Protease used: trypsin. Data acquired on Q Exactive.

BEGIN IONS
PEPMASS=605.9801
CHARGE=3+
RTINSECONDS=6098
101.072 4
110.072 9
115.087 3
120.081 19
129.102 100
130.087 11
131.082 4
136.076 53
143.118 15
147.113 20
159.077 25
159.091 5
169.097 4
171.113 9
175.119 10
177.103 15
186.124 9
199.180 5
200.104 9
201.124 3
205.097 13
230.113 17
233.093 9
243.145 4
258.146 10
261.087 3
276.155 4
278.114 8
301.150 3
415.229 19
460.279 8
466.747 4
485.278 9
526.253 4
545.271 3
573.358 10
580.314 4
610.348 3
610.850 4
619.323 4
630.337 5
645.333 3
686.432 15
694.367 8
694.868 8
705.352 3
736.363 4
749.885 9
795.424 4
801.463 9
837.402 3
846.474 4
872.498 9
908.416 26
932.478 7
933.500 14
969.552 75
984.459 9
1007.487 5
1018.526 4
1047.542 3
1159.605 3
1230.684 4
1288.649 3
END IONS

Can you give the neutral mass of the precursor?
By the relation M = (m/z − 1.00728) × 3, M is 1814.918 Da.

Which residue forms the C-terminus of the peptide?
That is lysine (K).

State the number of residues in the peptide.
Number of residues: 18.

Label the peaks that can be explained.
147.113 y1 +K; 276.155 y2 +E; 526.253 y4 +SY; 795.424 y7 +GLV; 932.478 y8 +H; 466.747 y8 2+; 1159.605 y11 +GGI; 580.314 y11 2+; 1288.649 y12 +E; 694.367 y13 2+ +V; 159.077 b2 +TG; 230.113 b3 +A; 301.150 b4 +A; 129.102 y1-H2O; 130.087 y1-NH3; 258.146 y2-H2O; 749.885 y14-NH3 2+; 131.082 a2; 200.104 int. GAA; 101.072 Q immonium; 110.072 H immonium; 136.076 Y immonium; 694.868 y13 2+ M+1

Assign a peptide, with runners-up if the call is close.
  TGAAQVEGGIHGLVSYEK 99%

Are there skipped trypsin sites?
Count: 0.

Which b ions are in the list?
b2, b3 and b4.

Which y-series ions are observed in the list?
y1, y2, y4, y7, y8, y11, y12 and y13.

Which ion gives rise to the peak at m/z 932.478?
The ion at m/z 932.478 is y8, corresponding to the last 8 residues (HGLVSYEK), charge 1+.